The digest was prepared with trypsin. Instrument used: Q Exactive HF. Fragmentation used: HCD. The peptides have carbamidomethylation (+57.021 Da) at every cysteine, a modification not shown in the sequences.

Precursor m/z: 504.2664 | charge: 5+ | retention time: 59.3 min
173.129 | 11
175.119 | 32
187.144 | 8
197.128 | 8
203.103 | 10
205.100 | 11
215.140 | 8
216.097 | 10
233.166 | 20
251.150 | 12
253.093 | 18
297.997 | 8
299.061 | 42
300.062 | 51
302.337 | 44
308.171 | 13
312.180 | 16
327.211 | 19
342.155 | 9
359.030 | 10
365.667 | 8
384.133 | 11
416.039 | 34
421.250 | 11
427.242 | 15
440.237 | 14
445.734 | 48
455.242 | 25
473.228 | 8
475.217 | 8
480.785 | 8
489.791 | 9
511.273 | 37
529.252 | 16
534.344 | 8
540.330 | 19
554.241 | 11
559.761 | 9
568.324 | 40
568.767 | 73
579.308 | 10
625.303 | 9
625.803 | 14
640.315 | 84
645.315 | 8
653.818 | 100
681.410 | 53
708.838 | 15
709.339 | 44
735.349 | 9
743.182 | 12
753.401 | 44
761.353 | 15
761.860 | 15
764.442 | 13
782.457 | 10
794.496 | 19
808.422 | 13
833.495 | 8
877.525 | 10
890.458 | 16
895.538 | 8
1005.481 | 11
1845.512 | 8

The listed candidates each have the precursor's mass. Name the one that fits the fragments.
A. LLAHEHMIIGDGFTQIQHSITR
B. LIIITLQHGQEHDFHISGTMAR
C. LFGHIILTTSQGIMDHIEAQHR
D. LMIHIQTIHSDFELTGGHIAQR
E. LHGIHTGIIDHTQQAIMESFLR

Best fit: C

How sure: 0.99
Peak assignments: 175.119 -> y1; 187.144 -> LT-CO internal; 197.128 -> LT-H2O internal; 203.103 -> TT internal; 215.140 -> LT internal; 216.097 -> SQ internal; 233.166 -> a2; 251.150 -> HI internal; 253.093 -> DH internal; 308.171 -> GHI internal; 312.180 -> y2; 342.155 -> FGH internal; 384.133 -> MDH internal; 427.242 -> a4; 440.237 -> y3; 445.734 -> y7++; 455.242 -> b4; 489.791 -> b9-H2O++; 511.273 -> y4; 540.330 -> a5; 559.761 -> y9-H2O++; 568.324 -> b5; 568.767 -> y9++; 625.303 -> y10++; 640.315 -> y5; 645.315 -> y11-NH3++; 653.818 -> y11++; 681.410 -> b6; 708.838 -> y12-H2O++; 709.339 -> y12-NH3++; 753.401 -> y6; 794.496 -> b7; 877.525 -> b8-H2O; 890.458 -> y7; 895.538 -> b8; 1005.481 -> y8